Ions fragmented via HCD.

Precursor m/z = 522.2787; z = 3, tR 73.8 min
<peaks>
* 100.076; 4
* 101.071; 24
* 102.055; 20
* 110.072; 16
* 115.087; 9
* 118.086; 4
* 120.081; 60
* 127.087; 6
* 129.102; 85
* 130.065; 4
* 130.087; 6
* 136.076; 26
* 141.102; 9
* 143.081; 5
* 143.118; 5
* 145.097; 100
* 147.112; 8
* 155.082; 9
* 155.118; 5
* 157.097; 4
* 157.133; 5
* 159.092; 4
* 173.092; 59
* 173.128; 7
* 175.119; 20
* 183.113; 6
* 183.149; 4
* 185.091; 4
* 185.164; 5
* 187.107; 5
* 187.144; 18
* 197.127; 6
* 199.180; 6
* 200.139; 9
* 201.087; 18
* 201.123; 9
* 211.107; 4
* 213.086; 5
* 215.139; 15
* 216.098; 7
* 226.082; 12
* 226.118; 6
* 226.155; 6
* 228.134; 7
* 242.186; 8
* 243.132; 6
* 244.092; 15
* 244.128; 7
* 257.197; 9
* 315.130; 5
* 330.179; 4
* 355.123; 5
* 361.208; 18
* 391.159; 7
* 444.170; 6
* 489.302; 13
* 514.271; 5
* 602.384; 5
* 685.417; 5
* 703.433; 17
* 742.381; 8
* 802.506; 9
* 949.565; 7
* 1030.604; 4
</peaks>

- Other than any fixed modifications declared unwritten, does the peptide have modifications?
  No, none to report.

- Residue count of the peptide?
  The peptide has 14 residues.

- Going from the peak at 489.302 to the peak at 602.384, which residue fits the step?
  Gap 113.082: leucine or isoleucine (L/I), residue mass 113.084.

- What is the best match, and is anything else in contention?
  {"TAAENEFVTLKKDV": "99%"}

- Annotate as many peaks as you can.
  118.09 [y1 +V]; 361.21 [y3 +KD]; 489.30 [y4 +K]; 602.38 [y5 +L]; 703.43 [y6 +T]; 802.51 [y7 +V]; 949.57 [y8 +F]; 173.09 [b2 +TA]; 244.13 [b3 +A]; 100.08 [y1-H2O]; 685.42 [y6-H2O]; 155.08 [b2-H2O]; 226.12 [b3-H2O]; 145.10 [a2]; 315.13 [internal AEN]; 391.16 [internal NEF]; 444.17 [internal AENE]; 102.06 [immonium E]; 120.08 [immonium F]